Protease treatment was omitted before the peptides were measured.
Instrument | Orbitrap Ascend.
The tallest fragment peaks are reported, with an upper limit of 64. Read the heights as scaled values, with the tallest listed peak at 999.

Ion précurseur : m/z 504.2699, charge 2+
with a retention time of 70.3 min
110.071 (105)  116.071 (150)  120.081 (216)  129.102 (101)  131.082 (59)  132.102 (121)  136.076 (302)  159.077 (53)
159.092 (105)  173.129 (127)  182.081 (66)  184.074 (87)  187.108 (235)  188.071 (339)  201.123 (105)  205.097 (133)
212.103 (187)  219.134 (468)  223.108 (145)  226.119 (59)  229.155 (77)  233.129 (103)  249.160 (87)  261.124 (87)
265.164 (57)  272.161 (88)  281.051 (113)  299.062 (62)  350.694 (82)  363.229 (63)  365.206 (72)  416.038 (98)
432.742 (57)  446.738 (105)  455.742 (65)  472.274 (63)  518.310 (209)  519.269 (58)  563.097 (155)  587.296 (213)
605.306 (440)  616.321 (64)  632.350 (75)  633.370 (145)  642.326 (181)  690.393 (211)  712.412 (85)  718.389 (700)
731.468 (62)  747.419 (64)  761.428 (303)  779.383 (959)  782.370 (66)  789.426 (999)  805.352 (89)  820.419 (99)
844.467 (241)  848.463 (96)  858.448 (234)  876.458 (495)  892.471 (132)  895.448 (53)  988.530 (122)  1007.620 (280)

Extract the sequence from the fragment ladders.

Neutral precursor mass: 1006.525 Da, from m/z 504.2699 at charge 2+.

From the C-terminus, the y series, with water plus one proton (19.018) as its origin:
y1 116.071: +97.053 = P
y2 229.155: +113.084 = L/I
y 633.370: +404.215 = an unread stretch
y 747.419: +114.049 = N
y 844.467: +97.048 = P
Remaining mass between the last y ion and MH+: 163.07 = Y

In the b series, reading runs from the N-terminus and begins at a proton (1.007):
b2 261.124: +260.117 = possibly L/I + M(+15.99), or P + Y (order not shown)
b 642.326: +381.202 = an unread stretch
b 779.383: +137.057 = H
b 892.471: +113.088 = L/I
From the final b ion to the whole peptide (MH+ minus water): 97.05 = P

The complement of y 633.370 lies 267.16 from b 642.326: an unread stretch

Result: YPN<gap 267.16>HLP, incomplete where a mass is shown. Read L as L or I.

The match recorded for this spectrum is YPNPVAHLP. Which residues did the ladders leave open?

PVA weighs 267.158, for the gap of 267.16.
Calculated mass 1006.524 Da; observed 1006.525 Da.

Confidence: very strong
Peak identities:
110.071  imm(H)
116.071  y1
136.076  imm(Y)
229.155  y2
233.129  a2
261.124  b2
446.738  b8++
518.310  internal PVAHL
616.321  internal PNPVAH
633.370  y6
642.326  b6
747.419  y7
779.383  b7
844.467  y8
892.471  b8
Likely co-fragmented peptide: RYPTSIASL/2 at m/z 504.28, with y1 132.102, y2 219.134, b5 605.306, b6 718.389, b7 789.426, b8 876.458